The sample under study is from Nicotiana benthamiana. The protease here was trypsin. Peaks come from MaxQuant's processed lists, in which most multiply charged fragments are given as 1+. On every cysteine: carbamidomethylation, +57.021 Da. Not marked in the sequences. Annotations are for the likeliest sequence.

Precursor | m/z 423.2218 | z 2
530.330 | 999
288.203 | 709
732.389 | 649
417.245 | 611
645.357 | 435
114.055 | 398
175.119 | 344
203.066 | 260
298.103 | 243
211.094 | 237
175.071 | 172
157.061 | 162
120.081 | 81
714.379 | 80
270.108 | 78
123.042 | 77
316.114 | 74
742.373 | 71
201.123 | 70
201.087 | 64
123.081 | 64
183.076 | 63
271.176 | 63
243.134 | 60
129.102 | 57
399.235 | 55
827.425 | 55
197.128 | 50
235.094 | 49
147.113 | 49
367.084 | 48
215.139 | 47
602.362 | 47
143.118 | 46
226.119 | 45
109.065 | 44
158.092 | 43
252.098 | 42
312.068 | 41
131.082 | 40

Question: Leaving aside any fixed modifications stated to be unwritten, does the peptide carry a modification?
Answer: Yes. The peptide carries the following: acetylation on the N-terminus.

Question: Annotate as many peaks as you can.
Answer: y1+ +R at 175.119; y2+ +I at 288.203; y3+ +E at 417.245; y4+ +L at 530.330; y5+ +D at 645.357; y6+ +S at 732.389; b1+ +(ac)-A at 114.055; b2+ +S at 201.087; b3+ +D at 316.114; y1-NH3+ at 158.092; y2-NH3+ at 271.176; y3-H2O+ at 399.235; y6-H2O+ at 714.379; b2-H2O+ at 183.076; b3-H2O+ at 298.103; internal SD-CO at 175.071; internal SD at 203.066; internal LE-CO at 215.139; internal LE at 243.134

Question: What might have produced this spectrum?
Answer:
  (ac)-ASDLEIR (confidence 99%)

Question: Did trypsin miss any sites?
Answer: Zero.

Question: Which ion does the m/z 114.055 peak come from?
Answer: m/z 114.055 is labelled b1+, which refers to the first residue (A), charge 1+.

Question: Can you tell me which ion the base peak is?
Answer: m/z 530.330 is identified as y4+, representing the last 4 residues (LEIR), charge 1+.